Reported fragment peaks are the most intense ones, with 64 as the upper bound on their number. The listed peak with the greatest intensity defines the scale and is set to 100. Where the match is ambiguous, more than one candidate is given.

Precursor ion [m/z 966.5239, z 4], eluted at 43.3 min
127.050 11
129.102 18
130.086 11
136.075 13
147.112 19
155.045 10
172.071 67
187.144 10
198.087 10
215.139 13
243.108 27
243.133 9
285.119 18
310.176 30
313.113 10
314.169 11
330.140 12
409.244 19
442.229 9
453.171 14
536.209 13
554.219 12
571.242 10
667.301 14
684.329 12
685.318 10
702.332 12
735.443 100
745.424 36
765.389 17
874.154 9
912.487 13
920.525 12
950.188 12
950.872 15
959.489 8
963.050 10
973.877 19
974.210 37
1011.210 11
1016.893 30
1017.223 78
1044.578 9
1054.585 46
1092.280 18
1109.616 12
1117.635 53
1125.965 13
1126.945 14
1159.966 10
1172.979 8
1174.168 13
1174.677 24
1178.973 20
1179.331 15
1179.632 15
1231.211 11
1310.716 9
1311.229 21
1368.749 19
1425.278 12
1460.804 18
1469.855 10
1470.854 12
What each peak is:
y1 +K: 147.112
y2 +Y: 310.176
y3 +V: 409.244
y12: 1469.855
y12^2: 735.443
y19^2: 1117.635
y19^3: 745.424
y20^2 +L: 1174.168
y22^2 +C(cam)I: 1310.716
y22^3: 874.154
y23^3 +D: 912.487
y24^3 +L: 950.188
y25^3 +A: 973.877
y26^3 +E: 1016.893
y27^3 +L: 1054.585
y28^3 +L: 1092.280
y29^3 +T: 1125.965
b2 +GN: 172.071
b3 +A: 243.108
b4 +S: 330.140
b8: 702.332
y1-H2O: 129.102
y1-NH3: 130.086
b2-NH3: 155.045
b4-NH3: 313.113
b7-H2O: 571.242
b8-H2O: 684.329
b8-NH3: 685.318
internal-TL-CO: 187.144
internal-TL: 215.139
internal-LE: 243.133
internal-LEA: 314.169
internal-PTDK: 442.229
Imm-Y: 136.075
y25^3 isotope: 974.210
y26^3 isotope: 1017.223
y20^2 isotope: 1174.677
y12 isotope: 1470.854
First choice: GNASGTTLLEALDC(cam)ILPPTRPTDKPLRLPLQDVYK, probability 99%
Mods: carbamidomethylation on C14
Formula: C171H284N46O53S
Error: +0.1 ppm
Explained intensity: 71%
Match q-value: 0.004

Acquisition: This one is from Homo sapiens. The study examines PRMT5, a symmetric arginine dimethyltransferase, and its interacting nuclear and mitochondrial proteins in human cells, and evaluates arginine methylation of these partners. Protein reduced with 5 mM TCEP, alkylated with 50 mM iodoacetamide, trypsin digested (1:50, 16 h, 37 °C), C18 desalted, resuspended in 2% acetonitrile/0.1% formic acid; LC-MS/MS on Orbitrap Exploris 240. The sample: treatment: untreated. Protease used: trypsin. The fragmentation method was HCD, and the measurements were made on Orbitrap Exploris 240.